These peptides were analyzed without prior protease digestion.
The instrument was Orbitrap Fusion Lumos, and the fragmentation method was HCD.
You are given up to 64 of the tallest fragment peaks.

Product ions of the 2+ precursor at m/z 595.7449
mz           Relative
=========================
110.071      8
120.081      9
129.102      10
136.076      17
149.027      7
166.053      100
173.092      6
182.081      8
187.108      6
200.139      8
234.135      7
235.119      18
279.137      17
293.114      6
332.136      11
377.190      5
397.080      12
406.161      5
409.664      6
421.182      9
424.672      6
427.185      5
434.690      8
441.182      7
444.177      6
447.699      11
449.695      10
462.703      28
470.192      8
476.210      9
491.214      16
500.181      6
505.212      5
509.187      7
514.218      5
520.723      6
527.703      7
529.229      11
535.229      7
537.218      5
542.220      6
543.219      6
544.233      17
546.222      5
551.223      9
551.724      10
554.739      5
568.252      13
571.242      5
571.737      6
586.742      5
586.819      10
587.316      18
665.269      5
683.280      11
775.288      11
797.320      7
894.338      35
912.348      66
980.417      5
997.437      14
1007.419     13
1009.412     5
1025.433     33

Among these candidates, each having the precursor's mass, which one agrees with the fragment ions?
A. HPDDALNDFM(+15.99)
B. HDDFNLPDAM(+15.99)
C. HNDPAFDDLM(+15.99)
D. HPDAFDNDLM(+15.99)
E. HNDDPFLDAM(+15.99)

D, which is HPDAFDNDLM(+15.99). Count of matched b and y ions: 3 for A, 2 for B, 7 for C, 9 for D and 2 for E.

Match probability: 99%
Explained peaks: 110.071 -> imm H, 120.081 -> imm F, 166.053 -> y_1, 235.119 -> b_2, 279.137 -> y_2, 332.136 -> b_3-18, 421.182 -> b_4, 546.222 -> int(PDAFD), 568.252 -> b_5, 586.742 -> precursor-18^2, 665.269 -> b_6-18, 683.280 -> b_6, 797.320 -> b_7, 894.338 -> b_8-18, 912.348 -> b_8, 997.437 -> a_9, 1007.419 -> b_9-18, 1025.433 -> b_9